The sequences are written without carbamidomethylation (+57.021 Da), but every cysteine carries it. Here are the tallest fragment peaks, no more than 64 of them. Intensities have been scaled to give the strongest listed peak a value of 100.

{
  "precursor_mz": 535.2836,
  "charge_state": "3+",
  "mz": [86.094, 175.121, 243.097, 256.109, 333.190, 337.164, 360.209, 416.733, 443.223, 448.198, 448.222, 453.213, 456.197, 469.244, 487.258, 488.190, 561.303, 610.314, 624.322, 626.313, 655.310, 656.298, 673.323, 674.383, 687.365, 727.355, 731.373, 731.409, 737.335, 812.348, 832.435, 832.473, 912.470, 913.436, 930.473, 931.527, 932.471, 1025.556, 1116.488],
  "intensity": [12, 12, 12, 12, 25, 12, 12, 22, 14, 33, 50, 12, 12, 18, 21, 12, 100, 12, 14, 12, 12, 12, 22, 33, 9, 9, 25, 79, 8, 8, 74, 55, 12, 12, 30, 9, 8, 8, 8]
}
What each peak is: 175.121 y1 +R, 333.190 y3 +TG, 448.222 y4 +D, 561.303 y5 +I, 674.383 y6 +L, 731.409 y7 +G, 416.733 y8(2+) +T, 931.527 y9 +V, 930.473 b9, 256.109 b2-H2O, 912.470 b9-H2O, 1025.556 b10-H2O
Interpretation: WSLSQAVTGLIDTGR (prob. 0.99)
Modifications: none
Elemental formula: C70H114N20O23
Monoisotopic mass: 1602.8366 Da
Protein: Superkiller complex protein 3 (SKIC3, Q6PGP7)
Neutral mass: 1602.829 Da

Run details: Sample species: Homo sapiens. enzyme=trypsin. Analysis was carried out on TripleTOF 5600.